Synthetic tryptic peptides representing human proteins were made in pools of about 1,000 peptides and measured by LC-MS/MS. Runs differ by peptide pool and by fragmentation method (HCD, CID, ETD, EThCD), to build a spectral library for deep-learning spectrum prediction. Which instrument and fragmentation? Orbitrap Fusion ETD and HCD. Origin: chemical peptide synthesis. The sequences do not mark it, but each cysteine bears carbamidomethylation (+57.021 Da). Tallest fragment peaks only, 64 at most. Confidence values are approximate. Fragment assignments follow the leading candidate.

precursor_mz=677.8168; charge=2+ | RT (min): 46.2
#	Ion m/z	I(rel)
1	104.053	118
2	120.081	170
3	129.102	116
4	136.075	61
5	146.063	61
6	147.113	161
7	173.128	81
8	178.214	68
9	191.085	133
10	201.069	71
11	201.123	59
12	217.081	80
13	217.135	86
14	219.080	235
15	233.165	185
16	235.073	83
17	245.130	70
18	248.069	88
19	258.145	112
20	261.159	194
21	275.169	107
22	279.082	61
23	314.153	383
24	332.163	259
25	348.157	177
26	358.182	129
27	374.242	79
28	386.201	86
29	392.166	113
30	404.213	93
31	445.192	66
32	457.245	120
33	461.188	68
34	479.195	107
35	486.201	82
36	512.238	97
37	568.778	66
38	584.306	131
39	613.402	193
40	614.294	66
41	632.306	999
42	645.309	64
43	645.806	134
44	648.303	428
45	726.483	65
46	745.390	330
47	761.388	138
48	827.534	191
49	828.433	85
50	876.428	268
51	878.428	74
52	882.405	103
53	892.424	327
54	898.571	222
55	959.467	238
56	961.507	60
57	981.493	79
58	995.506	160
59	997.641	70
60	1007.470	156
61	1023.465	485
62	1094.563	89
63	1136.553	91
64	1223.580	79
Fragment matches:
147.11 y1 +K
275.17 y2 +Q
404.21 y3 +E
632.31 y5 +PM
745.39 y6 +L
876.43 y7 +M
1023.47 y8 +M[Oxidation]
512.24 y8++
1136.55 y9 +I
568.78 y9++
1223.58 y10 +S
219.08 b2 +MS
332.16 b3 +I
479.20 b4 +M[Oxidation]
129.10 y1-H2O
258.15 y2-NH3
386.20 y3-H2O
614.29 y5-H2O
959.47 y8-CH4SO
201.07 b2-H2O
314.15 b3-H2O
461.19 b4-H2O
191.09 a2
645.81 parent-CH4SO++
173.13 SI-CO internal
201.12 SI internal
217.14 ML-CO internal
245.13 ML internal
279.08 M[Oxidation]M internal
348.16 SIM[Oxidation] internal
392.17 IM[Oxidation]M internal
486.20 PMEQ internal
104.05 Imm-M
Candidate: MSIM[Oxidation]MLPMEQK
Reliability: leaning, 75%
Lower-ranked matches: MSIMM[Oxidation]LPMEQK (doubtful, 20%)